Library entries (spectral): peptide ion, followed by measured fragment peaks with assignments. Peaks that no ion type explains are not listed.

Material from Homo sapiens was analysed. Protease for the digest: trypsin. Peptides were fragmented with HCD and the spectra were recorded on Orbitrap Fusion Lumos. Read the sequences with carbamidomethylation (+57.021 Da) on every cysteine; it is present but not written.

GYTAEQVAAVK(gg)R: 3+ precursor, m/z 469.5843
{136.075, 58%} = imm. Y
{145.096, 15%} = internal-TA-CO
{155.081, 18%} = internal-TA-H2O
{173.092, 34%} = internal-TA
{175.118, 28%} = y1
{193.097, 100%} = a2
{221.093, 17%} = b2
{240.098, 12%} = internal-EQ-H2O
{258.107, 17%} = internal-EQ
{417.257, 42%} = y2
{516.326, 42%} = y3
{587.362, 97%} = y4
{632.270, 31%} = b6-H2O
{658.402, 92%} = y5
{757.470, 45%} = y6
{885.533, 15%} = y7
Reliability: 0.99